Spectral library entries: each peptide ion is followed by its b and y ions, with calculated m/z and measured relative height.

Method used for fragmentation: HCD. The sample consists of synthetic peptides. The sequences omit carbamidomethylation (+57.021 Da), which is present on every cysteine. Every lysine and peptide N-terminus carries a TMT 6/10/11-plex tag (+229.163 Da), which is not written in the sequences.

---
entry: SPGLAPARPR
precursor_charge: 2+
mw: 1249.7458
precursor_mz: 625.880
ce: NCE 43
ms2:
- [175.119, 220, "y1"]
- [272.172, 340, "y2"]
- [317.202, 1000, "b1"]
- [467.783, 130, "y9++"]
- [471.276, 210, "b3"]
- [490.298, 170, "b8++"]
- [499.310, 210, "y4"]
- [584.361, 340, "b4"]
- [596.363, 300, "y5"]
- [655.398, 370, "b5"]
- [667.400, 120, "y6"]
- [823.488, 120, "b7"]
- [837.505, 80, "y8"]
- [934.558, 310, "y9"]

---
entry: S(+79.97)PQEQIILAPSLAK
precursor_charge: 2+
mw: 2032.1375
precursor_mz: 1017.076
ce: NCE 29
ms2:
- [376.276, 520, "y1"]
- [397.169, 840, "b1"]
- [447.313, 140, "y2"]
- [560.397, 50, "y3"]
- [622.280, 80, "b3"]
- [744.482, 1000, "y5"]
- [751.323, 160, "b4"]
- [815.519, 520, "y6"]
- [879.381, 180, "b5"]
- [928.603, 420, "y7"]
- [992.465, 200, "b6"]
- [1041.687, 290, "y8"]
- [1154.771, 120, "y9"]
- [1218.633, 210, "b8"]
- [1282.830, 140, "y10"]
- [1289.670, 210, "b9"]
- [1636.984, 240, "y13"]

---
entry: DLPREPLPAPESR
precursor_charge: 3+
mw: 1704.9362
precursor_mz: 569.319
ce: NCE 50
ms2:
- [175.119, 420, "y1"]
- [244.627, 30, "y4++"]
- [262.151, 650, "y2"]
- [328.672, 10, "y6++"]
- [345.197, 1000, "b1"]
- [356.221, 240, "b4++"]
- [391.194, 20, "y3"]
- [420.742, 110, "b5++"]
- [458.281, 640, "b2"]
- [469.269, 90, "b6++"]
- [488.246, 170, "y4"]
- [525.811, 120, "b7++"]
- [555.334, 30, "b3"]
- [559.283, 80, "y5"]
- [574.337, 70, "b8++"]
- [576.312, 40, "y10++"]
- [609.856, 30, "b9++"]
- [624.838, 10, "y11++"]
- [656.336, 250, "y6"]
- [681.380, 20, "y12++"]
- [769.420, 30, "y7"]
- [866.473, 110, "y8"]
- [995.516, 20, "y9"]

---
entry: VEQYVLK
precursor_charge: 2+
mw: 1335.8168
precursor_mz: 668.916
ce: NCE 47
ms2:
- [329.239, 830, "b1"]
- [376.276, 830, "y1"]
- [458.281, 1000, "b2"]
- [489.360, 550, "y2"]
- [586.340, 900, "b3"]
- [588.428, 190, "y3"]
- [749.403, 440, "b4"]
- [751.492, 90, "y4"]
- [848.472, 140, "b5"]
- [879.550, 20, "y5"]
- [961.556, 20, "b6"]
- [1008.593, 40, "y6"]

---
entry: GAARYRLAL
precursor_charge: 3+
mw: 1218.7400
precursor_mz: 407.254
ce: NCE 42
ms2:
- [132.102, 641, "y1"]
- [203.139, 250, "y2"]
- [287.192, 543, "b1"]
- [293.187, 804, "b4++"]
- [358.229, 1000, "b2"]
- [374.719, 163, "b5++"]
- [396.248, 11, "y6++"]
- [429.266, 326, "b3"]
- [431.767, 304, "y7++"]
- [452.769, 33, "b6++"]
- [472.324, 76, "y4"]
- [509.311, 11, "b7++"]
- [585.367, 11, "b4"]
- [635.388, 152, "y5"]
- [748.430, 98, "b5"]

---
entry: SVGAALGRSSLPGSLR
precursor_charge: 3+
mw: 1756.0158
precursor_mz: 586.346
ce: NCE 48
ms2:
- [175.119, 1000, "y1"]
- [265.158, 50, "y5++"]
- [288.203, 80, "y2"]
- [317.202, 370, "b1"]
- [375.235, 40, "y3"]
- [416.271, 160, "b2"]
- [432.257, 120, "y4"]
- [471.290, 100, "b8++"]
- [473.292, 390, "b3"]
- [486.783, 10, "y9++"]
- [514.806, 30, "b9++"]
- [529.309, 560, "y5"]
- [544.329, 860, "b4"]
- [558.322, 150, "b10++"]
- [571.836, 10, "y11++"]
- [607.354, 30, "y12++"]
- [614.864, 130, "b11++"]
- [615.366, 700, "b5"]
- [642.393, 70, "y6"]
- [642.873, 10, "y13++"]
- [663.391, 40, "b12++"]
- [671.383, 30, "y14++"]
- [691.901, 60, "b13++"]
- [720.918, 40, "y15++"]
- [728.450, 120, "b6"]
- [729.425, 140, "y7"]
- [735.417, 10, "b14++"]
- [785.472, 100, "b7"]
- [816.457, 170, "y8"]
- [1284.738, 10, "y13"]

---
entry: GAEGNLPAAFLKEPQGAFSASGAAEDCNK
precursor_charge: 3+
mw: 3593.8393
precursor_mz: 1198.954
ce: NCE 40
ms2:
- [120.081, 80, "immonium F"]
- [287.192, 160, "b1"]
- [358.229, 160, "b2"]
- [376.276, 300, "y1"]
- [487.271, 190, "b3"]
- [490.319, 130, "y2"]
- [544.293, 180, "b4"]
- [650.349, 400, "y3"]
- [658.336, 1000, "b5"]
- [765.376, 200, "y4"]
- [771.420, 660, "b6"]
- [814.482, 150, "b12++"]
- [868.473, 60, "b7"]
- [879.004, 200, "b13++"]
- [894.419, 110, "y5"]
- [939.510, 180, "b8"]
- [965.456, 140, "y6"]
- [991.559, 60, "b15++"]
- [1010.547, 210, "b9"]
- [1036.493, 90, "y7"]
- [1093.515, 140, "y8"]
- [1157.615, 150, "b10"]
- [1180.547, 170, "y9"]
- [1251.584, 70, "y10"]
- [1270.699, 110, "b11"]
- [1338.616, 80, "y11"]

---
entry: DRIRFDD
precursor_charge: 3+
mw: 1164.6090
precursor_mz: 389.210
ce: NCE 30
ms2:
- [134.045, 111, "y1"]
- [249.072, 42, "y2"]
- [251.153, 139, "b2++"]
- [345.197, 1000, "b1"]
- [385.745, 83, "b4++"]
- [396.140, 14, "y3"]
- [411.217, 167, "y6++"]
- [459.280, 69, "b5++"]
- [516.793, 14, "b6++"]
- [552.241, 42, "y4"]
- [665.325, 69, "y5"]

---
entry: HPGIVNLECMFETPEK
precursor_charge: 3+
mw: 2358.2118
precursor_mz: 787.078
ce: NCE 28
ms2:
- [301.689, 200, "y3++"]
- [317.697, 30, "b4++"]
- [352.213, 90, "y4++"]
- [367.229, 220, "b1"]
- [376.276, 110, "y1"]
- [424.253, 210, "b6++"]
- [480.795, 150, "b7++"]
- [505.318, 50, "y2"]
- [521.303, 20, "b3"]
- [545.316, 240, "b8++"]
- [602.371, 1000, "y3"]
- [625.332, 500, "b9++"]
- [634.387, 60, "b4"]
- [690.852, 220, "b10++"]
- [703.419, 370, "y4"]
- [733.456, 80, "b5"]
- [764.386, 140, "b11++"]
- [828.907, 260, "b12++"]
- [832.461, 230, "y5"]
- [847.499, 50, "b6"]
- [879.431, 130, "b13++"]
- [960.583, 40, "b7"]
- [979.530, 150, "y6"]
- [1089.625, 90, "b8"]
- [1110.570, 40, "y7"]
- [1249.656, 30, "b9"]
- [1270.601, 30, "y8"]
- [1380.697, 30, "b10"]
- [1399.644, 10, "y9"]

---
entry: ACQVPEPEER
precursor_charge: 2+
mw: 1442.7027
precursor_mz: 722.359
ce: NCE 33
ms2:
- [175.119, 480, "y1"]
- [301.207, 220, "b1"]
- [304.162, 640, "y2"]
- [461.238, 150, "b2"]
- [530.257, 950, "y4"]
- [589.297, 610, "b3"]
- [688.365, 1000, "b4"]
- [756.352, 650, "y6"]
- [785.418, 40, "b5"]
- [855.421, 130, "y7"]
- [914.460, 860, "b6"]
- [983.479, 110, "y8"]
- [1140.556, 270, "b8"]
- [1143.510, 270, "y9"]
- [1269.598, 180, "b9"]

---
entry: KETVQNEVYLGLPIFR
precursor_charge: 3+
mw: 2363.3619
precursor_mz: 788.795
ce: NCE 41
ms2:
- [175.119, 290, "y1"]
- [266.666, 10, "y4++"]
- [294.218, 50, "b1++"]
- [322.187, 80, "y2"]
- [358.739, 290, "b2++"]
- [409.263, 470, "b3++"]
- [435.271, 30, "y3"]
- [458.797, 260, "b4++"]
- [522.826, 540, "b5++"]
- [532.324, 340, "y4"]
- [579.848, 680, "b6++"]
- [587.428, 80, "b1"]
- [644.369, 1000, "b7++"]
- [693.903, 360, "b8++"]
- [702.430, 430, "y6"]
- [716.471, 100, "b2"]
- [775.435, 130, "b9++"]
- [815.514, 300, "y7"]
- [817.518, 130, "b3"]
- [831.977, 20, "b10++"]
- [860.488, 40, "b11++"]
- [916.587, 90, "b4"]
- [978.577, 450, "y8"]
- [1044.645, 60, "b5"]
- [1077.646, 190, "y9"]
- [1158.688, 50, "b6"]
- [1206.688, 80, "y10"]
- [1287.731, 50, "b7"]
- [1320.731, 110, "y11"]
- [1386.799, 20, "b8"]
- [1448.790, 50, "y12"]
- [1547.858, 10, "y13"]
- [1648.906, 20, "y14"]

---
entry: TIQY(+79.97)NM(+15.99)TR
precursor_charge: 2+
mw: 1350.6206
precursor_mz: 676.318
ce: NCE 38
ms2:
- [175.119, 1000, "y1"]
- [269.126, 10, "y4++"]
- [276.167, 630, "y2"]
- [331.218, 760, "b1"]
- [423.202, 40, "y3"]
- [444.302, 590, "b2"]
- [537.245, 30, "y4"]
- [572.361, 590, "b3"]
- [780.275, 30, "y5"]
- [815.390, 170, "b4"]
- [908.333, 40, "y6"]
- [929.433, 340, "b5"]
- [1021.417, 60, "y7"]
- [1076.469, 50, "b6"]
- [1177.516, 60, "b7"]

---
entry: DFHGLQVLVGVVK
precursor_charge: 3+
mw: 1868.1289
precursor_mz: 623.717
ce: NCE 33
ms2:
- [315.166, 30, "b3++"]
- [343.677, 230, "b4++"]
- [345.197, 30, "b1"]
- [376.276, 170, "y1"]
- [400.219, 170, "b5++"]
- [464.248, 1000, "b6++"]
- [475.344, 200, "y2"]
- [492.266, 20, "b2"]
- [513.782, 570, "b7++"]
- [570.324, 110, "b8++"]
- [574.413, 70, "y3"]
- [619.858, 20, "b9++"]
- [629.324, 40, "b3"]
- [631.434, 440, "y4"]
- [648.369, 20, "b10++"]
- [686.346, 50, "b4"]
- [730.502, 240, "y5"]
- [799.430, 90, "b5"]
- [843.586, 100, "y6"]
- [927.489, 30, "b6"]
- [942.655, 30, "y7"]
- [1026.557, 20, "b7"]